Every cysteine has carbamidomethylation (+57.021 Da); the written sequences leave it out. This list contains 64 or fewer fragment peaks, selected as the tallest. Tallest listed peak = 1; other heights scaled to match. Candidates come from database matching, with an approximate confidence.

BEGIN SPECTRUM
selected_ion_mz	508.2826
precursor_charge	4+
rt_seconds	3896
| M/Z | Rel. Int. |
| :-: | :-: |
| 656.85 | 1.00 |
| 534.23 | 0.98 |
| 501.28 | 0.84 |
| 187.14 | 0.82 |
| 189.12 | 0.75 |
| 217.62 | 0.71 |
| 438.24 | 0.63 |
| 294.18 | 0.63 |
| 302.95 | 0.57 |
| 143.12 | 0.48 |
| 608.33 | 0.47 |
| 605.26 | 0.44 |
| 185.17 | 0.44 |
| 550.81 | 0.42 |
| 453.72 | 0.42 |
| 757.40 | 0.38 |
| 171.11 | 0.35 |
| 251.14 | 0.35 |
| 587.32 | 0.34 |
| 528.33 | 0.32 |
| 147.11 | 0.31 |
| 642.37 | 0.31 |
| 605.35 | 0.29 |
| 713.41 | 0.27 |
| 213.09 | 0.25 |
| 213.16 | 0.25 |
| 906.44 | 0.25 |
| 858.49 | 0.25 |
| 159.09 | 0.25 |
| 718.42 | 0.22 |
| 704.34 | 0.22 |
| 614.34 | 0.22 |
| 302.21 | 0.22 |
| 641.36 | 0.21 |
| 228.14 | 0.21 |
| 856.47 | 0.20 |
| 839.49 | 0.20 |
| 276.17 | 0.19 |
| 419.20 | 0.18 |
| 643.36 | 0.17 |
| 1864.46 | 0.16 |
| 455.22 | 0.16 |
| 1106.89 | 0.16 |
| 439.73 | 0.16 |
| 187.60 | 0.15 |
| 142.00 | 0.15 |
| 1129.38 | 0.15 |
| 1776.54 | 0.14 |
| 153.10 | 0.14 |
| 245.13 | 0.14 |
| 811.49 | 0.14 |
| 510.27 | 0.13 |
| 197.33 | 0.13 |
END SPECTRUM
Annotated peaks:
| m/z | ion |
|---|---|
| 656.85 | y11^2 |
| 501.28 | b4-NH3 |
| 438.24 | y11^3 |
| 294.18 | y2 |
| 608.33 | y10^2 |
| 550.81 | y9^2 |
| 251.14 | b4-NH3^2 |
| 587.32 | b5-H2O |
| 147.11 | y1 |
| 713.41 | y12^2 |
| 858.49 | y7 |
| 718.42 | b6 |
| 276.17 | y2-H2O |
| 455.22 | internal PDLE |
Possible peptides: {"KIEFSLPDLEGRTHIFK": 0.90}
Modifications: none; Chemical formula: C94H148N24O26; Precursor mass error: +0.8 ppm; Share of listed intensity explained: 34%; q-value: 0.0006; Measured neutral mass: 2029.101 Da

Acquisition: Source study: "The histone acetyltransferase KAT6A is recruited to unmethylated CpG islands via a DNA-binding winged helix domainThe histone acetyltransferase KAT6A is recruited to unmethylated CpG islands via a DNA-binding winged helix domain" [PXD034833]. Sample from Homo sapiens. Sample conditions: strain: HEK293; material: cells; extract: FLAG immunoprecipitation. The proteins were cleaved with trypsin. Instrument: Q Exactive HF; fragmentation: HCD.